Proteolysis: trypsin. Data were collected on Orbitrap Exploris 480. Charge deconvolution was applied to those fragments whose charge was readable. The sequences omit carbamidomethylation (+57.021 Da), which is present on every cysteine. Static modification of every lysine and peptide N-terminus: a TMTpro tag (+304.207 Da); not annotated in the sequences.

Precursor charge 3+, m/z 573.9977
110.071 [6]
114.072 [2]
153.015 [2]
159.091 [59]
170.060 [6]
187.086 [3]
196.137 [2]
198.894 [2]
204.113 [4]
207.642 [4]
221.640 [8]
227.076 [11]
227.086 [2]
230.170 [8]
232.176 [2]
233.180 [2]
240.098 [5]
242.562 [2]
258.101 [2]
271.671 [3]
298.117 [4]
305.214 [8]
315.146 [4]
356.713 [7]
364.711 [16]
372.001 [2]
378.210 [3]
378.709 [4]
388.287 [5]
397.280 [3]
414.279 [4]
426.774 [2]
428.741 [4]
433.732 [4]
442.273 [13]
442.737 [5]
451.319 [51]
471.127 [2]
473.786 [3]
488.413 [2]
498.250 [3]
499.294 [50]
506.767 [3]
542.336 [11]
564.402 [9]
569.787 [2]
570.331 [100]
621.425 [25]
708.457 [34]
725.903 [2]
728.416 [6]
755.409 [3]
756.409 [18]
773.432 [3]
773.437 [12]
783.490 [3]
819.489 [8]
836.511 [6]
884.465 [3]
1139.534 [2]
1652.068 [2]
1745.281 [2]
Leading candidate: HGAWQQSGLK (confidence 0.99)
Mods: only the fixed ones; Bond coverage: 9 of 9; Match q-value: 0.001; Stretches of unproven order: none
Matched peaks:
110.071	Imm-H
159.091	Imm-W
221.640	b1^2
305.214	tag ion
315.146	int(WQ)
378.709	b4^2
414.279	a1
433.732	b5-H2O^2
442.273	b1
442.737	b5^2
451.319	y1
473.786	y6-H2O^2
498.250	b6-NH3^2
499.294	b2
506.767	b6^2
542.336	a3
564.402	y2
569.787	b8-H2O^2
570.331	b3
621.425	y3
708.457	y4
728.416	a4
756.409	b4
819.489	y5-NH3
836.511	y5
884.465	b5